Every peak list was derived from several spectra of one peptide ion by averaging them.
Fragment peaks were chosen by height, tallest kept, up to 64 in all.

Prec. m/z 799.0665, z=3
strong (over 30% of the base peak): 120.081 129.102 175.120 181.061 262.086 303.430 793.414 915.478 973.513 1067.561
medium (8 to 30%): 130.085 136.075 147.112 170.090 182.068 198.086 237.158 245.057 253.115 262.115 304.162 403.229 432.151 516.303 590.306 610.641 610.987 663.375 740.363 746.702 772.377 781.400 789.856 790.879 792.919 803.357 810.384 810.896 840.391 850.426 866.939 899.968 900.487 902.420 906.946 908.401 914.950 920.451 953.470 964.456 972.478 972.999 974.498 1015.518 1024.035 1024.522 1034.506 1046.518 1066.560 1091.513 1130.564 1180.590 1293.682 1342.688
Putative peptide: NM[Oxidation]STFVDYKINLIDKSDFTK, 0.99
PTMs: oxidation on M2; Theoretical neutral mass: 2394.1777 Da; Explained intensity: 41%; Residues the ladder does not order: N1-M2, F5-V6, Y8-K9, D14-K15, S16-T19
Peak assignments: immonium F (120.08); b2 (262.09); y18^2 (1067.56); y16^2 (973.51); precursor-17^3 (793.41); y1-18 (129.10); y7 (840.39); b15^2 (899.97); y8 (953.47); y17^2 M+1 (1024.52); y10 (1180.59); y14^2 (850.43); y13^2 (792.92); immonium Y (136.08); y1 (147.11); b2-17 (245.06); b2-64 (198.09); y11 (1293.68); y17^2 (1024.04); y9 (1066.56); y1-17 (130.09); y17-17^2 (1015.52); b4-18 (432.15)

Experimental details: Taxon: Escherichia coli. Ion dissociation was performed by HCD.